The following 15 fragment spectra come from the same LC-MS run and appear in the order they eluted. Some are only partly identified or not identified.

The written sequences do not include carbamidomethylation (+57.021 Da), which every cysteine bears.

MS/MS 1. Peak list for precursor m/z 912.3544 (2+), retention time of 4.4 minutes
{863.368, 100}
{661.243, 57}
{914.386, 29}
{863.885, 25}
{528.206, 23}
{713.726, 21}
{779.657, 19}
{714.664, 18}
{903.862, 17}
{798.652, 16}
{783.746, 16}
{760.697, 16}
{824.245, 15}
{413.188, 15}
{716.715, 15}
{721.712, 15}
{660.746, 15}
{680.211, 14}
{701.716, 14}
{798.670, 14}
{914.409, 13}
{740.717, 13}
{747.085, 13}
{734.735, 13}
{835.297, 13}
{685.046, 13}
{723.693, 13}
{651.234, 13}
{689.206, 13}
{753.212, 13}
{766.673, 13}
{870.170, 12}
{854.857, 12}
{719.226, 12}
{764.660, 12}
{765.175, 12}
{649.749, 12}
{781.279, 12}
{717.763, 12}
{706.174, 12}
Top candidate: not identified

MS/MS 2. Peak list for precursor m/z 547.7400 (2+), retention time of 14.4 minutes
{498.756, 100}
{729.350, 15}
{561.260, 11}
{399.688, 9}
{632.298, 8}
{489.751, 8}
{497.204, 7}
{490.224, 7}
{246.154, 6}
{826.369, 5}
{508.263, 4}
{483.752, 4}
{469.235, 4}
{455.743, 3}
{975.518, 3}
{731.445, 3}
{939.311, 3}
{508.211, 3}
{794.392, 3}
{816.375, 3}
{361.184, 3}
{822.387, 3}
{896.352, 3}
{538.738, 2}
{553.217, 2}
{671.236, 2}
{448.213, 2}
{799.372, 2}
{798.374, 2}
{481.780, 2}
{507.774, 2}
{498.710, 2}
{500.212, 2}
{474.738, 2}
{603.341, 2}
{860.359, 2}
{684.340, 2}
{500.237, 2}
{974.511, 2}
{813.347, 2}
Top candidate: TPS[Phospho]PAAEDAR (confidence 90%)
Mods: phosphorylation on S3 | Precursor mass error: +19.5 ppm | Species: Homo sapiens | Stretches of unproven order: A9-R10
Peak identities:
- y2, 246.154
- y3, 361.184
- y8-H3PO4 2+, 399.688
- y9-H3PO4 2+, 448.213
- y4, 490.224
- y9 2+, 497.204
- y5, 561.260
- y6, 632.298
- y7, 729.350
- y8-H3PO4, 798.374
- y8-H3PO4 iso1, 799.372
- y8, 896.352

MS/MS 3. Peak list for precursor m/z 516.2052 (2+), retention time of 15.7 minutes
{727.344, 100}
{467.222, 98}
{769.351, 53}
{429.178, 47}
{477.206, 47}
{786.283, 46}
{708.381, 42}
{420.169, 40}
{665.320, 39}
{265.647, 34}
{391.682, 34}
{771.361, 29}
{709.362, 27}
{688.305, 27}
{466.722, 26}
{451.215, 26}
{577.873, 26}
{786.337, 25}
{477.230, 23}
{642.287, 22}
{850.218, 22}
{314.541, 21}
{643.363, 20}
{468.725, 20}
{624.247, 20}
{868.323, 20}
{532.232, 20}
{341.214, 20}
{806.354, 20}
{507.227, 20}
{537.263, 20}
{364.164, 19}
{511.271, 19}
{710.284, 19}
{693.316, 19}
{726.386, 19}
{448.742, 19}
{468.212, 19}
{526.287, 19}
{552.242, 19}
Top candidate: none found

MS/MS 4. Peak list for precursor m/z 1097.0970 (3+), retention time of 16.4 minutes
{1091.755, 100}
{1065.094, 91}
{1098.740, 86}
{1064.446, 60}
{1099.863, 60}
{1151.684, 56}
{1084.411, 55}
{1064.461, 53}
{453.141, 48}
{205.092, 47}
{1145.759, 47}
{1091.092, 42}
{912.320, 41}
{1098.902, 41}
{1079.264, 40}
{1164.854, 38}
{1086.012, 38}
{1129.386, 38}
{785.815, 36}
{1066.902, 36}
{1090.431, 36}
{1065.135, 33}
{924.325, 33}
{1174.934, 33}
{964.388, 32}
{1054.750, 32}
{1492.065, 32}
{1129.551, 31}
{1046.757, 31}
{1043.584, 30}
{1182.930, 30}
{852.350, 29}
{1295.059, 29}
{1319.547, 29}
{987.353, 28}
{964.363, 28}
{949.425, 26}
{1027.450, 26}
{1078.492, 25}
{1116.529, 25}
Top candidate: unknown

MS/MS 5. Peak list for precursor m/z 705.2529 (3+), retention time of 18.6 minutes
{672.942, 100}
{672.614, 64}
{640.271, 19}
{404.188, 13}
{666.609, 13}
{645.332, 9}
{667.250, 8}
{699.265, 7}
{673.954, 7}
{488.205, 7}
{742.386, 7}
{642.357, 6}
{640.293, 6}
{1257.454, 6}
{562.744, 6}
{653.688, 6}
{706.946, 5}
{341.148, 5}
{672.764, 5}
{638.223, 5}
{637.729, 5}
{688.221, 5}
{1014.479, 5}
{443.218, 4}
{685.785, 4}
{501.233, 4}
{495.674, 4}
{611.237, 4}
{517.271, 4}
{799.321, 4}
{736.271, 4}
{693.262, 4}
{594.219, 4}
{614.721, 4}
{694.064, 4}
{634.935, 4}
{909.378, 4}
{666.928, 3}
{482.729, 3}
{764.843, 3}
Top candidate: unknown

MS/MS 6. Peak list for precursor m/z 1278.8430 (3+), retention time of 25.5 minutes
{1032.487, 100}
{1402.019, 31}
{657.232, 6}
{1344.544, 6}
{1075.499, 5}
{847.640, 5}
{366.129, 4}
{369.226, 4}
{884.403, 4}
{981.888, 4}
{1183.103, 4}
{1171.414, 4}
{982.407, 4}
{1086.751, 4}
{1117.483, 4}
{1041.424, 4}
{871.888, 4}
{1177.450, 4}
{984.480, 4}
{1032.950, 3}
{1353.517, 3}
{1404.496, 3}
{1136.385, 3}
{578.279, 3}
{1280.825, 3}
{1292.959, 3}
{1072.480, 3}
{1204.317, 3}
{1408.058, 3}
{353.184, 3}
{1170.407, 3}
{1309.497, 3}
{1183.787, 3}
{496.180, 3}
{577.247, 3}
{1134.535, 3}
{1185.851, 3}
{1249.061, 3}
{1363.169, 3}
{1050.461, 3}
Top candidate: unassigned

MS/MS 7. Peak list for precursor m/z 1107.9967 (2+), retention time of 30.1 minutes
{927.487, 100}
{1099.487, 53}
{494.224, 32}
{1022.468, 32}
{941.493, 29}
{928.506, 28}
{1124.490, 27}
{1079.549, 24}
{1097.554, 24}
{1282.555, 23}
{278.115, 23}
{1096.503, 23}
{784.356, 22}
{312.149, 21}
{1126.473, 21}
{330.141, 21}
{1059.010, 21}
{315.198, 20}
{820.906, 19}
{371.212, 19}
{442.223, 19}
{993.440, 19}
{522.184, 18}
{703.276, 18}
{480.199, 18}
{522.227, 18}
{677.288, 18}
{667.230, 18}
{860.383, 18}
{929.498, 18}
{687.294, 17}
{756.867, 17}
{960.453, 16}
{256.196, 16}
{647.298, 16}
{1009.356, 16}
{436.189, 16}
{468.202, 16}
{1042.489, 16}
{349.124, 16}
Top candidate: none found

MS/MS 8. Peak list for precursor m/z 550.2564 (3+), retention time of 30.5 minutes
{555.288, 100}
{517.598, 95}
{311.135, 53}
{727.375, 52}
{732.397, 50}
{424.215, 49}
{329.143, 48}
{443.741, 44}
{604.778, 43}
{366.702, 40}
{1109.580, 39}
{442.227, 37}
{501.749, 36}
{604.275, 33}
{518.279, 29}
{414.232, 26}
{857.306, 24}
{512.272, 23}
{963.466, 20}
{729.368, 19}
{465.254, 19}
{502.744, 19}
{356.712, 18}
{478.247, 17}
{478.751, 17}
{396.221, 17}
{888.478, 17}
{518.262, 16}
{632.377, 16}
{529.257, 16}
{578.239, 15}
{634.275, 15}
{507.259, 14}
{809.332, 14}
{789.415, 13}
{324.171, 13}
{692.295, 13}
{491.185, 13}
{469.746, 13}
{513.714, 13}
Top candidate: no reliable match

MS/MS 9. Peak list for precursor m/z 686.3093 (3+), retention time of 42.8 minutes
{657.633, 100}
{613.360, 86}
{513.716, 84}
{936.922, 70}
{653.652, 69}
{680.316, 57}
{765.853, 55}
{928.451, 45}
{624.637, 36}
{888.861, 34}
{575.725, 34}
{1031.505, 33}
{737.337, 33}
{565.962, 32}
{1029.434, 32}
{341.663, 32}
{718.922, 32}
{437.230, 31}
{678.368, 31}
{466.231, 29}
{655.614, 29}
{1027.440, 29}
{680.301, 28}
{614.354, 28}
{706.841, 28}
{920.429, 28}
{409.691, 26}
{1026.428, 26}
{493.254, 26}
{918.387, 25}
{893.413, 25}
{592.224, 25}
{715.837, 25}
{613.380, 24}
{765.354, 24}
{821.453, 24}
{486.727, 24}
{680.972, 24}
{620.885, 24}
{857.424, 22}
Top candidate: unassigned

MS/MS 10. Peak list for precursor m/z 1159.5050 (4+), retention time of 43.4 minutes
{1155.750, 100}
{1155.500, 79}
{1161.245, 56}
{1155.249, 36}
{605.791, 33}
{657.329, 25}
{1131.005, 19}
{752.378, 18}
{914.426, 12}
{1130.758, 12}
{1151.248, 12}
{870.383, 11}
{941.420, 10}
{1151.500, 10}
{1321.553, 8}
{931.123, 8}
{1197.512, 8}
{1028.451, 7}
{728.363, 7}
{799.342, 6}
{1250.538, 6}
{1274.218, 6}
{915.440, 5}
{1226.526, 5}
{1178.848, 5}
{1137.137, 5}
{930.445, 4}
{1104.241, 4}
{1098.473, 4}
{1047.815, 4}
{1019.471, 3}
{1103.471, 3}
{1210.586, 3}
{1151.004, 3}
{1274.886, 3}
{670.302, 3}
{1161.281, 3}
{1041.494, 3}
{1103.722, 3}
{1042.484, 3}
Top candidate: no peptide assigned

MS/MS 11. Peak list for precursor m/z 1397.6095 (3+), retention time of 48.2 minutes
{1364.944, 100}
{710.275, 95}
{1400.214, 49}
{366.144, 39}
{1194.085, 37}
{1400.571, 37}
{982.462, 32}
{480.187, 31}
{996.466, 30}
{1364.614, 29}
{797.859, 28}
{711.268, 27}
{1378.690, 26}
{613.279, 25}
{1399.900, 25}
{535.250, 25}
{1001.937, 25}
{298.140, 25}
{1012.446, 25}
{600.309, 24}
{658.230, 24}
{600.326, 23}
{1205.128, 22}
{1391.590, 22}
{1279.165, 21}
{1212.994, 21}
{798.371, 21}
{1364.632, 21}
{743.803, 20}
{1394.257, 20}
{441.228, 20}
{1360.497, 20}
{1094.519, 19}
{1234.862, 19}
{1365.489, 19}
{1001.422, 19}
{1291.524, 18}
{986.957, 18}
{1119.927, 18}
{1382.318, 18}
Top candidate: none found

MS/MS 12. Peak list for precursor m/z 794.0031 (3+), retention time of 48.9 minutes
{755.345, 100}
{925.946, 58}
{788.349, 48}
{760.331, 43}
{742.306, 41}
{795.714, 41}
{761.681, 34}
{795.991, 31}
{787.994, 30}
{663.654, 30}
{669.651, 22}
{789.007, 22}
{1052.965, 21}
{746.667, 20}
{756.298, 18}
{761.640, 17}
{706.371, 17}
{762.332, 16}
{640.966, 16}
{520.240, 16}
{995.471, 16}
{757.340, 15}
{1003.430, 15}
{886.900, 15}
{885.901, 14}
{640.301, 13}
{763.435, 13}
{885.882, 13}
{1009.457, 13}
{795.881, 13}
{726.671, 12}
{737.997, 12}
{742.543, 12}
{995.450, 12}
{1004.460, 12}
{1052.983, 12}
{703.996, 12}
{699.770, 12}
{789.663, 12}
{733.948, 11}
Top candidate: not identified

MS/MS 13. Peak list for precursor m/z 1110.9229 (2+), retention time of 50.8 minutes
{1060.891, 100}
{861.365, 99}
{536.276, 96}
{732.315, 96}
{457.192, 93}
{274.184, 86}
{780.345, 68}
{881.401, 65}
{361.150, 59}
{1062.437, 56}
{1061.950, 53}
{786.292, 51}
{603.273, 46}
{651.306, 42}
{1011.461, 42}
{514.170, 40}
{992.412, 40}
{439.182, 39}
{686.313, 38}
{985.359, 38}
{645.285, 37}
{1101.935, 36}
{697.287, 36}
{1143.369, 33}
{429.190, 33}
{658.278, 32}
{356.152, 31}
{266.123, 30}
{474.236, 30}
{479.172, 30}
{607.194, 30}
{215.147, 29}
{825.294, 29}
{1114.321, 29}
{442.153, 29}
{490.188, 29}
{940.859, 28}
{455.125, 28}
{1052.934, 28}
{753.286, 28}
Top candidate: unassigned

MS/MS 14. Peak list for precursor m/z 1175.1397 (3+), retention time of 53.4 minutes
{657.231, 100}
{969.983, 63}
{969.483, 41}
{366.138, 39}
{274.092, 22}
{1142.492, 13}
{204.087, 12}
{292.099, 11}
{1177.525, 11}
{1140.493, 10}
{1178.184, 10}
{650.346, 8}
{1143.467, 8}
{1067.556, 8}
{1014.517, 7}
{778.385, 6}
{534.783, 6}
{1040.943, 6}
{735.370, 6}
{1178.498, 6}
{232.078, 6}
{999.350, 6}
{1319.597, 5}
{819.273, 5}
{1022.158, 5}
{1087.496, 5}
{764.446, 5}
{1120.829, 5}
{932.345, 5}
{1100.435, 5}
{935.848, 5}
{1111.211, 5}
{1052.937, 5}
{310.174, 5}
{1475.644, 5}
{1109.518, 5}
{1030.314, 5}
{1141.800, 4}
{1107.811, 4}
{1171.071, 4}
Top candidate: no peptide assigned

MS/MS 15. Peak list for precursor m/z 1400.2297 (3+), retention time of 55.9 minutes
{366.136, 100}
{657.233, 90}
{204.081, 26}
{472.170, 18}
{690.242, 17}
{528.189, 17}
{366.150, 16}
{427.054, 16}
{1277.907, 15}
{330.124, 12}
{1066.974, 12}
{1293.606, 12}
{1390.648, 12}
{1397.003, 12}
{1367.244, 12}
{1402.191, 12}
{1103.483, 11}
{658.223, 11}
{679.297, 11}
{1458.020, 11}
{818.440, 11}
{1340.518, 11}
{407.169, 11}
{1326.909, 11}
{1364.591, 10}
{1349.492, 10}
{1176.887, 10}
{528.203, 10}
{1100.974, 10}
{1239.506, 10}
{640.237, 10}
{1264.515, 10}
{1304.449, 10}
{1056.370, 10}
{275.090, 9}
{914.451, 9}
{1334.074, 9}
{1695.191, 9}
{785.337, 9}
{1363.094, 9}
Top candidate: no reliable match

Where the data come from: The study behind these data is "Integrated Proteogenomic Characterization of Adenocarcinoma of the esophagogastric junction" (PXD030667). Organism: Homo sapiens. Proteolysis: trypsin. MS/MS acquired on autoflex.